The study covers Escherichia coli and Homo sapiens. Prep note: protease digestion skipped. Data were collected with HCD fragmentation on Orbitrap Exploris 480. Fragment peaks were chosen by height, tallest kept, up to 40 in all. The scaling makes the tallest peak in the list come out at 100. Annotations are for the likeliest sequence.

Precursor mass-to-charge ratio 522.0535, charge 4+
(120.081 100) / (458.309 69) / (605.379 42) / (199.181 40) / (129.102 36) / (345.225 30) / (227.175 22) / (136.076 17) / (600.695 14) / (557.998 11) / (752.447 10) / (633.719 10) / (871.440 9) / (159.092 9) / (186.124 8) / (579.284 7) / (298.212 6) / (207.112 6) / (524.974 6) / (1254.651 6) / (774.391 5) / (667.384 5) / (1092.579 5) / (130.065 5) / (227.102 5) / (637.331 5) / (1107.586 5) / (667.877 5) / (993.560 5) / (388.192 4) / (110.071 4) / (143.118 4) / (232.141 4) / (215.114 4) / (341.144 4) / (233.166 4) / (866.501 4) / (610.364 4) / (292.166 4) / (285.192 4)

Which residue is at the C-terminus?
Glycine, symbol G.

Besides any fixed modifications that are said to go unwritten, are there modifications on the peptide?
No, nothing to report.

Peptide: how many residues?
17 residues.

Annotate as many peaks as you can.
y2 +RG (232.141), y3 +L (345.225), y4 +L (458.309), y5 +F (605.379), y6 +F (752.447), y7 +N (866.501), y9 +PE (1092.579), b2 +LL (227.175), b3 +A (298.212), b10++ (610.364), b11++ +N (667.384), y2-NH3 (215.114), a2 (199.181), internal PE (227.102), internal YK (292.166), internal PEN (341.144), Imm-F (120.081), Imm-Y (136.076)

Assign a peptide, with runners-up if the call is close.
LLAYKIKYPENFFLLRG, 0.99

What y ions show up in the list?
y2, y3, y4, y5, y6, y7 and y9.

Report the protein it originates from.
Serine/threonine-protein phosphatase PP1-alpha catalytic subunit (PPP1CA, P62136, Homo sapiens), residues 107 to 123; number of other genes with the same peptide: 2.